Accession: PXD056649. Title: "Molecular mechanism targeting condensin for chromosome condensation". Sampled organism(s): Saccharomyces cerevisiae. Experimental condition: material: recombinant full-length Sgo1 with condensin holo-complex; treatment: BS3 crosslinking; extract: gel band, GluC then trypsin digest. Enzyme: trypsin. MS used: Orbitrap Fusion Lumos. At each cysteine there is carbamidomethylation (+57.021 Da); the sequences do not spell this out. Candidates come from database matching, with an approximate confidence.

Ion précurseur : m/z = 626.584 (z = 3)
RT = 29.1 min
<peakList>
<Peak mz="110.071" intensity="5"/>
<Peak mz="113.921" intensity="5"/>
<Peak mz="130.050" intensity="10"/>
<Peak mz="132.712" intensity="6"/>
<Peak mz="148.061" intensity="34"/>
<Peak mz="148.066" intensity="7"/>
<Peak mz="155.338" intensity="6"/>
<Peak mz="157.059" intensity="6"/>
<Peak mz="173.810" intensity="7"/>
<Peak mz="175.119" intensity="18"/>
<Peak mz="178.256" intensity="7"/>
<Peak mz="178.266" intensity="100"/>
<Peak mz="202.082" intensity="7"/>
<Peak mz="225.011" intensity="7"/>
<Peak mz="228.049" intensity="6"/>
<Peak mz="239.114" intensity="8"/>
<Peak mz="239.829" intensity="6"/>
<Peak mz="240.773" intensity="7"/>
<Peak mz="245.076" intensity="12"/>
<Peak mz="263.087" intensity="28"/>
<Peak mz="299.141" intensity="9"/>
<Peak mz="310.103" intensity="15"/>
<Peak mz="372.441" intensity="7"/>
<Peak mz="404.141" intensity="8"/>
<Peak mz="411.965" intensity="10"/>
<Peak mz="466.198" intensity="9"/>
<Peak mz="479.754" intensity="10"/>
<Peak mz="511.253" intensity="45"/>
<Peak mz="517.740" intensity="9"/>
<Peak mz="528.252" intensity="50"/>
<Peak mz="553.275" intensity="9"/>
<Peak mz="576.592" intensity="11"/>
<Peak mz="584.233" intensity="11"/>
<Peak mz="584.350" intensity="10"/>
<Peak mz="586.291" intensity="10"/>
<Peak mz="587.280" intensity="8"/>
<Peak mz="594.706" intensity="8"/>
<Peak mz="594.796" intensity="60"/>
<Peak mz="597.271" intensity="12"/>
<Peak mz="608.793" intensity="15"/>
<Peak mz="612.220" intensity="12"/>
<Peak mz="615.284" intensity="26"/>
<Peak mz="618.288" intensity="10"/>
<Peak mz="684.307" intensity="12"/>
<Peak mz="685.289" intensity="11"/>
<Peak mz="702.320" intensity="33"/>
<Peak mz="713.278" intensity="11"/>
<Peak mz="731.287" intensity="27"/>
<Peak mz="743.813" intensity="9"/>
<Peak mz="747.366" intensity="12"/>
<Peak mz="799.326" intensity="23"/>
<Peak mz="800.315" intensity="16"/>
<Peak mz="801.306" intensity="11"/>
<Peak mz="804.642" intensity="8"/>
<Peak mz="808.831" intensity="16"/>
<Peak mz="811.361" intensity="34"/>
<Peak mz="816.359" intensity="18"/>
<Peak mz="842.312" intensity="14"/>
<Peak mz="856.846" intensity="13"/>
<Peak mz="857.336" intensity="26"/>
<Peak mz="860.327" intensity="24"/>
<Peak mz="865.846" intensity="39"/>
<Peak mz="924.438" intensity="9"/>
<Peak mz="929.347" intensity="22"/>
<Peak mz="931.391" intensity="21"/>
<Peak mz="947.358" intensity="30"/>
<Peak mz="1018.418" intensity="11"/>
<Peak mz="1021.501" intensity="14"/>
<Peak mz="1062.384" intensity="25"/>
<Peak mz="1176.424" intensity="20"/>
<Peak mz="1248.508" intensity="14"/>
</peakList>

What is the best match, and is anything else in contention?
NREQSSNDSETHTEDE, firm, 99%

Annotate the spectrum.
110.071 -> imm. H; 130.050 -> y1-18; 148.061 -> y1; 202.082 -> SN internal; 239.114 -> TH internal; 245.076 -> y2-18; 263.087 -> y2; 299.141 -> b5-18^2+; 404.141 -> SSND internal; 466.198 -> b8^2+; 528.252 -> b4; 597.271 -> b5-18; 612.220 -> y5-18; 615.284 -> b5; 684.307 -> b6-18; 685.289 -> b6-17; 702.320 -> b6; 713.278 -> y6-18; 731.287 -> y6; 743.813 -> b13^2+; 799.326 -> b7-17; 816.359 -> b7; 842.312 -> y7-18; 856.846 -> b15-18^2+; 857.336 -> b15-17^2+; 860.327 -> y7; 865.846 -> b15^2+; 929.347 -> y8-18; 931.391 -> b8; 947.358 -> y8; 1018.418 -> b9; 1062.384 -> y9; 1176.424 -> y10; 1248.508 -> b11